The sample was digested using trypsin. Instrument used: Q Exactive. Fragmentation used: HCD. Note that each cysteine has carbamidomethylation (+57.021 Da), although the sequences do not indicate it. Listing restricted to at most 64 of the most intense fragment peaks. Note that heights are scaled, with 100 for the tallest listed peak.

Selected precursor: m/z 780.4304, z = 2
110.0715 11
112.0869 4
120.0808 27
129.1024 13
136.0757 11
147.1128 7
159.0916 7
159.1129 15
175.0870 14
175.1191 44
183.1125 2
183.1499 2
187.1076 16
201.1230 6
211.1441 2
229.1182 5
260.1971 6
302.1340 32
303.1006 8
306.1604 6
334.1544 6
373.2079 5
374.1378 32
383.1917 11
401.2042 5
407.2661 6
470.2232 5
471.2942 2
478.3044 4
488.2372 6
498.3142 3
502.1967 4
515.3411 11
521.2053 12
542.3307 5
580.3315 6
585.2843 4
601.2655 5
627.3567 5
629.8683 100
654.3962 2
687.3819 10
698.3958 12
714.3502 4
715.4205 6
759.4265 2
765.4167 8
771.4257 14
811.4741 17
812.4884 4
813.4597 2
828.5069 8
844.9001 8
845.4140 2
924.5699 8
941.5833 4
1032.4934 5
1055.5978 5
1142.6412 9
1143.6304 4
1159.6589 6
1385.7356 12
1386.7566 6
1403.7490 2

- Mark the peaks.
  175.1191 → y1
515.3411 → y4
715.4205 → y6
828.5069 → y7
941.5833 → y8
471.2942 → y8 2+
1159.6589 → y10
580.3315 → y10 2+
629.8683 → y11 2+
687.3819 → y12 2+
187.1076 → b2
302.1340 → b3
401.2042 → b4
488.2372 → b5
1385.7356 → b13
498.3142 → y4-NH3
627.3567 → y5-NH3
698.3958 → y6-NH3
811.4741 → y7-NH3
924.5699 → y8-NH3
1055.5978 → y9-NH3
1142.6412 → y10-NH3
383.1917 → b4-H2O
470.2232 → b5-H2O
601.2655 → b6-H2O
714.3502 → b7-H2O
159.1129 → a2
373.2079 → a4
771.4257 → precursor-H2O 2+
112.0869 → immonium R-NH3

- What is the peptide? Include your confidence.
  SVDVSMILAEAIRR
Certainty: near certain

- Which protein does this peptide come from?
  ribose-phosphate diphosphokinase (NEMVEDRAFT_v1g180130, A7RNC7), residues 289 to 302.

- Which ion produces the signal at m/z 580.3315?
  Peak at m/z 580.3315, assigned y10 2+: the last 10 residues (SMILAEAIRR), charge 2+.